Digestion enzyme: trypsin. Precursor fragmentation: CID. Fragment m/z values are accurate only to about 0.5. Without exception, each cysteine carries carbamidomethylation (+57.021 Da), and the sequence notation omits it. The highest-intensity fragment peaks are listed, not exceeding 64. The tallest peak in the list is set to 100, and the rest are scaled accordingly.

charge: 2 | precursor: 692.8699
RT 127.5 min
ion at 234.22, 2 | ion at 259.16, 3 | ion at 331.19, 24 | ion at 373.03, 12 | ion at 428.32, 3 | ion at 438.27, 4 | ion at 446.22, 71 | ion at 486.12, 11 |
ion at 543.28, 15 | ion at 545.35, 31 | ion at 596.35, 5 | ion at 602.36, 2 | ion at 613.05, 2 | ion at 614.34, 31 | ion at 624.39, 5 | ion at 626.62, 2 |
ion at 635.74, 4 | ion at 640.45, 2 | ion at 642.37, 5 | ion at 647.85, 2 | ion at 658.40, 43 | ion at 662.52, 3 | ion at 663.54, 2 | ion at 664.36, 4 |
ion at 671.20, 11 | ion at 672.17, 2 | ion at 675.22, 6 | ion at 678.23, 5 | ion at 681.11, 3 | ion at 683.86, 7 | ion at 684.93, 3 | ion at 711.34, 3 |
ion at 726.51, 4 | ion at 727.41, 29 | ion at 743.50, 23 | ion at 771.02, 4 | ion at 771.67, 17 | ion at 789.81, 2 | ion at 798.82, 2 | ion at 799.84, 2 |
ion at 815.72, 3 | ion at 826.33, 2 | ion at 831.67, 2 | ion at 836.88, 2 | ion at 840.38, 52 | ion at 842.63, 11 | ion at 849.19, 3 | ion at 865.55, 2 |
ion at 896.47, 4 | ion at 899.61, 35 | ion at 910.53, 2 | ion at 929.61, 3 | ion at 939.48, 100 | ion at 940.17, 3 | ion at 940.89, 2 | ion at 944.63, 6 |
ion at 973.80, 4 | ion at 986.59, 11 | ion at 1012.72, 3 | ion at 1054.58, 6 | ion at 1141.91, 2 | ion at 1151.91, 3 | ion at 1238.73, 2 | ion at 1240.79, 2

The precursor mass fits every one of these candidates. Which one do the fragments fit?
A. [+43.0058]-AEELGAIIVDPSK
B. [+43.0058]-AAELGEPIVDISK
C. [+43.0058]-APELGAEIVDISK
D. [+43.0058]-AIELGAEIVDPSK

Choice A ([+43.0058]-AEELGAIIVDPSK).

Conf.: 0.90
Explained peaks: 234.22 = y_2, 331.19 = y_3, 446.22 = y_4, 545.35 = y_5, 658.40 = y_6, 771.67 = y_7, 842.63 = y_8, 899.61 = y_9, 1012.72 = y_10, 373.03 = b_3, 486.12 = b_4, 543.28 = b_5, 614.34 = b_6, 727.41 = b_7, 840.38 = b_8, 939.48 = b_9, 1054.58 = b_10, 1238.73 = b_12, 428.32 = y_4-H2O, 640.45 = y_6-H2O, 596.35 = b_6-H2O, 683.86 = precursor-H2O^2